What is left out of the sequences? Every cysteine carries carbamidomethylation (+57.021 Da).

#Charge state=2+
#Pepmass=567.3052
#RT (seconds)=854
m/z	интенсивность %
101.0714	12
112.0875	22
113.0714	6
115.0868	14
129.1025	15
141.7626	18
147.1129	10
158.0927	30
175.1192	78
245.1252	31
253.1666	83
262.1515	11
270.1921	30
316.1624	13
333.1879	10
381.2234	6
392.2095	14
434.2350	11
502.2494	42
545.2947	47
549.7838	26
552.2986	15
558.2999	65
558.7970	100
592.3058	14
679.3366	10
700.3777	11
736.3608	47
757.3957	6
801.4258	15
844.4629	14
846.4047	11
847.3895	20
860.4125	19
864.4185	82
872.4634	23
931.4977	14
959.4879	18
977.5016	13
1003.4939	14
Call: LRQGSGTTASR
Chance of being right: 99%
Other candidates: none found
Molecular formula: C44H80N18O17 | Monoisotopic mass: 1132.5949 Da | Precursor error: +0.8 ppm | From protein: Collagen alpha-1(XII) chain (COL12A1, Q99715) | Location: 1076-1086 | Residues the ladder does not order: L1-R2, G6-T7
Interpreted peaks:
mz,ion
101.07,immonium Q
112.09,immonium R-NH3
158.09,y1-NH3
175.12,y1
245.13,y2-NH3
253.17,b2-NH3
262.15,y2
270.19,b2
316.16,y3-NH3
333.19,y3
381.22,b3-NH3
392.21,b8-H2O 2+
434.24,y4
502.25,y10-NH3 2+
558.30,p-H2O 2+
558.80,p-NH3 2+
592.31,y6
679.34,y7
700.38,b7
736.36,y8
801.43,b8
844.46,a9
846.40,y9-H2O
847.39,y9-NH3
864.42,y9
872.46,b9
931.50,a10
959.49,b10
1003.49,y10-NH3

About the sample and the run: Sample organism: Homo sapiens. The technique used to fragment the peptides was HCD.